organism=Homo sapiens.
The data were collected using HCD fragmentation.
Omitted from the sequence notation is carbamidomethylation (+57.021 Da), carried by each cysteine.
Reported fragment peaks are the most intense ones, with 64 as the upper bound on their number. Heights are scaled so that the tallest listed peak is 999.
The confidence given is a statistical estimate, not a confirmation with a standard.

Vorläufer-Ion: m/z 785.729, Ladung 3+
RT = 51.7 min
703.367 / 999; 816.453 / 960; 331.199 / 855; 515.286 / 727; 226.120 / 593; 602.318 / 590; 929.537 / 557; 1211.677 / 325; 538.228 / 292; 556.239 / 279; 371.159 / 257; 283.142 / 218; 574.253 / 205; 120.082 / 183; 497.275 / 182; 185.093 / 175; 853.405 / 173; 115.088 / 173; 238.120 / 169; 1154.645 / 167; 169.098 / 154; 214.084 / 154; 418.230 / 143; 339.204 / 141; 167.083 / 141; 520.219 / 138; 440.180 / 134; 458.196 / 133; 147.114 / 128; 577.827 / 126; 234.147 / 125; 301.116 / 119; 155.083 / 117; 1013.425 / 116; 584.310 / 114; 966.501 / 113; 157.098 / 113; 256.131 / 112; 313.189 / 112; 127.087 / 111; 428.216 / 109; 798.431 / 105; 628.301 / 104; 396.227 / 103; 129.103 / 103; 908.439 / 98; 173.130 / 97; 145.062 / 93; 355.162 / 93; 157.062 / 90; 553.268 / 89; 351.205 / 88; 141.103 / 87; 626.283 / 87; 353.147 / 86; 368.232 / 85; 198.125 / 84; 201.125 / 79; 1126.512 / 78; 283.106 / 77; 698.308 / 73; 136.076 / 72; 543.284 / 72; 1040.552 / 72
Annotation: y1 +K (147.114), y2 +S (234.147), y3 +P (331.199), y4 +S (418.230), y5 +P (515.286), y6 +S (602.318), y7 +T (703.367), y8 +L (816.453), y9 +I (929.537), y11 +PQ (1154.645), y11++ (577.827), y12 +G (1211.677), b2 +SG (145.062), b7 (574.253), y1-H2O (129.103), y3-H2O (313.189), y3-H2O++ (157.098), y5-H2O (497.275), y6-H2O (584.310), b3-H2O (214.084), b4-H2O (301.116), b7-H2O (556.239), b12-H2O (1013.425), b13-H2O (1126.512), int GP-CO (127.087), int AP-CO (141.103), int GP (155.083), int SP-H2O (167.083), int AP (169.098), int SI-CO (173.130), int SP (185.093), int PQ-CO (198.125), int SI (201.125), int PQ (226.120), int PSA-H2O (238.120), int PSA (256.131), int GPQ (283.142), int PQI (339.204), int PASD (371.159), int IGPQ (396.227)
Peptide matches: {"SGSSPSAPASDSIGPQILTSPSPSK": "99%"}
Elemental formula: C99H163N27O39
Bonds covered: 13 of 24
From protein: Serine/threonine-protein kinase B-raf (BRAF, P15056)
Neutral mass: 2354.165 Da
Stretches of unproven order: S1-G2, S3-A7, P8-I13, P15-Q16